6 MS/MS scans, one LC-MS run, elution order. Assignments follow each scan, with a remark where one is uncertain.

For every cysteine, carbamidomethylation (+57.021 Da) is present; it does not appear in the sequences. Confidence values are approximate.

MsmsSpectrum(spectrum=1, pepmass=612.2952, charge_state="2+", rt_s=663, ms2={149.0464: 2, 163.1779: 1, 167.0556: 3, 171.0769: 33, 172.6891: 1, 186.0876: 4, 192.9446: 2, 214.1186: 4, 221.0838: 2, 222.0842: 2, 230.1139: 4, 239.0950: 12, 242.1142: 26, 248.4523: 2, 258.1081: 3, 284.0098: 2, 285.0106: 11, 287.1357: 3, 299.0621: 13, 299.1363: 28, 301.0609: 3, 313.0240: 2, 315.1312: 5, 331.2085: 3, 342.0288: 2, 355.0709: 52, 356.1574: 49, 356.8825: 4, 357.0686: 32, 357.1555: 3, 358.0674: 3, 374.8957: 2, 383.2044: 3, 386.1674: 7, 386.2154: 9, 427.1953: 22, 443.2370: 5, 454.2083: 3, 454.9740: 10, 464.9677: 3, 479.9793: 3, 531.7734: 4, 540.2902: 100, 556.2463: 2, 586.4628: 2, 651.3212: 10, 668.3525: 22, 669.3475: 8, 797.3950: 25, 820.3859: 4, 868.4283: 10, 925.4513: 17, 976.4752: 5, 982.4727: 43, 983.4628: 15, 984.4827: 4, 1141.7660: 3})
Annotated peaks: 171.0769 b2, 186.0876 internal AGG, 214.1186 a3, 230.1139 internal EQ-CO, 242.1142 b3, 258.1081 internal EQ, 299.1363 b4, 315.1312 internal GGAE, 356.1574 b5, 386.1674 internal GAEQ, 386.2154 y4, 427.1953 b6, 443.2370 y5, 540.2902 y6, 651.3212 y7-NH3, 668.3525 y7, 797.3950 y8, 868.4283 y9, 925.4513 y10, 982.4727 y11
Peptide: (ac)-GAAGGAEQPGPGGR (very high)
Modified residues: acetylation on the N-terminus
Formula: C49H78N18O19
Calculated mass: 1222.5691 Da
Precursor mass error: +5.5 ppm
From protein: Ethanolamine-phosphate cytidylyltransferase (PCYT2, Q99447)

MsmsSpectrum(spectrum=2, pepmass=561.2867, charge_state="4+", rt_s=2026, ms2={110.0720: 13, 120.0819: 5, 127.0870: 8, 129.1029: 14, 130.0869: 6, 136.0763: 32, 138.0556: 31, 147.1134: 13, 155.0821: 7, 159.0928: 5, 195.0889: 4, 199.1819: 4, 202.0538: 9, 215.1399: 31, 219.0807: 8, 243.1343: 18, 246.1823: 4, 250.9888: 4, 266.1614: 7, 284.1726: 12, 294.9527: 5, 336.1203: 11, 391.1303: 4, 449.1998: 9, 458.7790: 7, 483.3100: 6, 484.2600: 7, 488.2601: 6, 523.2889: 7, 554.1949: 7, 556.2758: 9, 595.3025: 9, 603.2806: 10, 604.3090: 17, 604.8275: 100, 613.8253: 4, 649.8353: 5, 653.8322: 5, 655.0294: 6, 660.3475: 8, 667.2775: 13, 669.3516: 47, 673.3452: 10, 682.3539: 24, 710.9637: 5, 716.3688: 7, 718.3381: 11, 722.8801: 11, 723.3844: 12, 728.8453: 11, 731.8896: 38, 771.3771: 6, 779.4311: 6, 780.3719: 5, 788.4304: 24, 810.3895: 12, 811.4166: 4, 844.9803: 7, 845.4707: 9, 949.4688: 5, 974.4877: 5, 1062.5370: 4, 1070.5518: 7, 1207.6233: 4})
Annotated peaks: 110.0720 H immonium, 129.1029 y1-H2O, 130.0869 y1-NH3, 136.0763 Y immonium, 147.1134 y1, 155.0821 b2-CH4SO, 219.0807 b2, 266.1614 y2-H2O, 284.1726 y2, 336.1203 internal GDY, 391.1303 b4, 483.3100 y4, 488.2601 y13³⁺, 554.1949 b5, 595.3025 y10-H2O²⁺, 603.2806 b6-CH4SO, 604.3090 y10²⁺, 667.2775 b6, 673.3452 y12-H2O²⁺, 682.3539 y12²⁺, 716.3688 b7-CH4SO, 722.8801 y13-H2O²⁺, 723.3844 y13-H2O²⁺ iso1, 731.8896 y13²⁺, 779.4311 y14-H2O²⁺, 788.4304 y14²⁺, 844.9803 y15²⁺, 1070.5518 y9
Peptide: AM(ox)GDYLIVGVHTDEEIAKHK (very high)
Modified residues: oxidation on M2
Formula: C98H156N26O32S
Calculated mass: 2241.1100 Da
Precursor mass error: +3.4 ppm
From protein: Ethanolamine-phosphate cytidylyltransferase (PCYT2, Q99447)

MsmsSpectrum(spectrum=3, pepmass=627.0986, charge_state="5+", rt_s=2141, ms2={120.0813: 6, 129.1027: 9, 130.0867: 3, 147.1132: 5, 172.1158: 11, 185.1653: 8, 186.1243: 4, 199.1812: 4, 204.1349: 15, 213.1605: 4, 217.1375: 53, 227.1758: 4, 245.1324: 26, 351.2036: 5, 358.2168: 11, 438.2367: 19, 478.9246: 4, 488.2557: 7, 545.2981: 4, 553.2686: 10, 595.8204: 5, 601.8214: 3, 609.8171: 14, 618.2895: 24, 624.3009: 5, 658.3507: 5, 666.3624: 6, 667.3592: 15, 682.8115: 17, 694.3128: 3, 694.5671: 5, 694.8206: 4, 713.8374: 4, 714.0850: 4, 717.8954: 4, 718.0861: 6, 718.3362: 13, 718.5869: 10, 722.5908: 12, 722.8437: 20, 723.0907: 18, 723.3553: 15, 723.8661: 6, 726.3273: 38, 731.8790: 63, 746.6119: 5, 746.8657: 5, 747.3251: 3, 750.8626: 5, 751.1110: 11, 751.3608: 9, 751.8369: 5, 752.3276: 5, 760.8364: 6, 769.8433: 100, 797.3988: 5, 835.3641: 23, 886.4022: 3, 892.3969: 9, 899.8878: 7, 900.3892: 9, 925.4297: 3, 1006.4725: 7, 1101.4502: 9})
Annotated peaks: 120.0813 F immonium, 129.1027 y1-H2O, 130.0867 y1-NH3, 147.1132 y1, 185.1653 internal LV-CO, 186.1243 y2-H2O, 199.1812 internal LL-CO, 204.1349 y2, 213.1605 internal LV, 217.1375 a2, 227.1758 internal LL, 245.1324 b2, 351.2036 y3, 358.2168 b3, 438.2367 y4, 488.2557 b13³⁺, 553.2686 y5, 618.2895 y10²⁺, 624.3009 y6, 658.3507 b12-H2O²⁺, 667.3592 b12²⁺, 682.8115 y11²⁺, 726.3273 y12²⁺, 731.8790 b13²⁺, 760.8364 y13-H2O²⁺, 769.8433 y13²⁺, 797.3988 b14²⁺, 835.3641 y14²⁺, 892.3969 y23³⁺, 899.8878 y15²⁺, 900.3892 y15²⁺ iso1, 925.4297 y24³⁺
Peptide: MLLVTKAHHSSQEMSSEYREYADSFGK (very high)
Modified residues: none
Formula: C135H207N37O45S2
Calculated mass: 3130.4488 Da
Precursor mass error: +2.5 ppm
From protein: Ethanolamine-phosphate cytidylyltransferase (PCYT2, Q99447)

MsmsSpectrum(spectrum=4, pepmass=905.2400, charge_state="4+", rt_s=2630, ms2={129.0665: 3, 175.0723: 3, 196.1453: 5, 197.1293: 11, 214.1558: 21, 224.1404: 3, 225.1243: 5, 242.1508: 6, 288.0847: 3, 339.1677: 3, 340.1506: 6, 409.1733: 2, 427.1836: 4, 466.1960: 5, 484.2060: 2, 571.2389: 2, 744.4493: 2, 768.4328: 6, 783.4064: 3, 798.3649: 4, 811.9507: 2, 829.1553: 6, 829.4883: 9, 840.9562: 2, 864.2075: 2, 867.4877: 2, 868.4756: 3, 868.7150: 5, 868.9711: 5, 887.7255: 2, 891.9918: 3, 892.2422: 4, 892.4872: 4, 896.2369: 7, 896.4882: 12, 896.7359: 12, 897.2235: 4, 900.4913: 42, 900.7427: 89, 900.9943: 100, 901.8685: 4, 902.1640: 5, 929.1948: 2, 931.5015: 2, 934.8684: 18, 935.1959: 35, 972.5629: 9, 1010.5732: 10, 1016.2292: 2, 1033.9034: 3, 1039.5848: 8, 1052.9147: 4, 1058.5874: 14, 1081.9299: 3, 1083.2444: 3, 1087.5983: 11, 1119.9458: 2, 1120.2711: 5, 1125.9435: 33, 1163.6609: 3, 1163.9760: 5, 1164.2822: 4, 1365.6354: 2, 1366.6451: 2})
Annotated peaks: 214.1558 a2, 224.1404 b2-H2O, 225.1243 b2-NH3, 242.1508 b2, 339.1677 b3-H2O, 340.1506 b3-NH3, 427.1836 b4-NH3, 484.2060 b5-NH3, 571.2389 b6-NH3, 744.4493 y6, 798.3649 b8-NH3, 829.4883 y20³⁺, 900.7427 p-H2O⁴⁺, 900.9943 p-NH3⁴⁺, 935.1959 y23³⁺, 1163.9760 y30³⁺
Peptide: QIDSGSNLTTDLIVQRIITN(deam)RLEYEARNQKK (very low) / QIDSGSN(deam)LTTDLIVQRIITNRLEYEARNQKK (very low) / QIDSGSNLTTDLIVQ(deam)RIITNRLEYEARNQKK (very low) / QIDSGSNLTTDLIVQRIITNRLEYEARNQKK via the M+1 peak (very low)

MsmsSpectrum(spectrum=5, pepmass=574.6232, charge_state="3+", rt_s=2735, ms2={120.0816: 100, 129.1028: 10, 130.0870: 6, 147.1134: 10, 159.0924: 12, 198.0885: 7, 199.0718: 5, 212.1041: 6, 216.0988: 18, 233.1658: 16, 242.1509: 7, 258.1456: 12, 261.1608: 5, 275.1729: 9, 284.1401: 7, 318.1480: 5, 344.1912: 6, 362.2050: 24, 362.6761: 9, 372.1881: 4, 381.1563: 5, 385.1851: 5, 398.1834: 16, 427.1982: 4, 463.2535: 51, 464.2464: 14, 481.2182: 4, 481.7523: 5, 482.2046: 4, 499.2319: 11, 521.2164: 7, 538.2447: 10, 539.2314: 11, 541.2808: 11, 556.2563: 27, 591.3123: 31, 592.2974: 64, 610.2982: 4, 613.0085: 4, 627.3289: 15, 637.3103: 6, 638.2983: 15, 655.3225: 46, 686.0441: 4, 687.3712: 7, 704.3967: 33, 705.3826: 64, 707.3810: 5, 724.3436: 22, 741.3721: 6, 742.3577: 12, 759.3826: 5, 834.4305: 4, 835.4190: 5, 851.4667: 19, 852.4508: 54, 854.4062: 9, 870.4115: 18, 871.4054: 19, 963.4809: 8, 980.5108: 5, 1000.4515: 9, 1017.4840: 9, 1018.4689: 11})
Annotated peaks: 120.0816 F immonium, 129.1028 y1-H2O, 130.0870 y1-NH3, 147.1134 y1, 159.0924 W immonium, 198.0885 internal SQ-H2O, 212.1041 b2, 216.0988 internal SQ, 233.1658 internal FL-CO, 258.1456 y2-NH3, 261.1608 internal FL, 275.1729 y2, 284.1401 internal PW, 344.1912 y3-H2O, 362.2050 y3, 372.1881 internal GVSQ, 381.1563 b3-NH3, 398.1834 b3, 463.2535 y4, 481.2182 b4-H2O, 481.7523 y8-H2O²⁺, 482.2046 b4-NH3, 499.2319 b4, 538.2447 b5-H2O, 539.2314 b5-NH3, 541.2808 internal PWTGV, 556.2563 b5, 592.2974 y5, 627.3289 a6, 637.3103 b6-H2O, 638.2983 b6-NH3, 655.3225 b6, 687.3712 y6-H2O, 705.3826 y6, 724.3436 b7-H2O, 742.3577 b7, 835.4190 y7-NH3, 852.4508 y7, 870.4115 b8, 963.4809 y8-NH3, 980.5108 y8, 1000.4515 b9-NH3, 1017.4840 b9
Peptide: NPWTGVSQFLQ(deam)TSQK (high)
Modified residues: deamidation on Q11
Formula: C77H116N20O25
Calculated mass: 1720.8420 Da
Precursor mass error: +3.3 ppm
From protein: Ethanolamine-phosphate cytidylyltransferase (PCYT2, Q99447)

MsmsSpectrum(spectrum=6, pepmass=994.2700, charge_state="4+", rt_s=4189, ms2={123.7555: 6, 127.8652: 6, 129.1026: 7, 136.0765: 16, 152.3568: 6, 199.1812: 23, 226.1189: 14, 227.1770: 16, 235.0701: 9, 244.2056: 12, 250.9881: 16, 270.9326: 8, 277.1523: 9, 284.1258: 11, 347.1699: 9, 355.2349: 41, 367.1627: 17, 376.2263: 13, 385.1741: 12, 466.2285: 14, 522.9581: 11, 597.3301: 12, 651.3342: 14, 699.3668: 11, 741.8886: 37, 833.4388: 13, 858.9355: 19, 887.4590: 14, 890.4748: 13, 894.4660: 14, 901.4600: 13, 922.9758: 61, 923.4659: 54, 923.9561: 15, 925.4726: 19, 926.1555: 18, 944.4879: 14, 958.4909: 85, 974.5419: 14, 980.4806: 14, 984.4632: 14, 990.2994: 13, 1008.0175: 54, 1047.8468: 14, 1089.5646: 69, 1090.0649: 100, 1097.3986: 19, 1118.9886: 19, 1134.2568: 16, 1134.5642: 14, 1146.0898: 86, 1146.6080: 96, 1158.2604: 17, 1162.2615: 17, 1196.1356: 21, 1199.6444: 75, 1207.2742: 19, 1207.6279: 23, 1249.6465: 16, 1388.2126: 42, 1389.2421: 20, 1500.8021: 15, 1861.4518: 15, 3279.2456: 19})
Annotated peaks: 129.1026 y1-H2O, 136.0765 Y immonium, 199.1812 a2, 226.1189 internal PQ, 227.1770 b2, 284.1258 internal PGE, 347.1699 internal QFA, 355.2349 b3, 376.2263 internal VIY, 385.1741 internal PGET, 597.3301 internal PGETVI, 651.3342 y5, 741.8886 b14²⁺, 833.4388 b16-NH3²⁺, 858.9355 y14²⁺, 887.4590 y7, 894.4660 y15²⁺, 922.9758 y16²⁺, 925.4726 y25³⁺, 944.4879 y8, 958.4909 y17²⁺, 974.5419 b9, 1008.0175 y18²⁺, 1089.5646 y19²⁺, 1090.0649 y19²⁺ iso1, 1134.2568 y31³⁺, 1146.0898 y20²⁺, 1146.6080 b32³⁺, 1199.6444 b11, 1249.6465 y34³⁺
Peptide: IIQFASGKEPQPGETVIYVAGAFDLFHIGHVDFLEK via the M+1 peak (high)
Modified residues: none
Formula: C187H278N44O52
Calculated mass: 3972.0462 Da
From protein: Ethanolamine-phosphate cytidylyltransferase (PCYT2, Q99447)

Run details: Species sampled: Homo sapiens. Digestion: trypsin. The fragments were produced by HCD.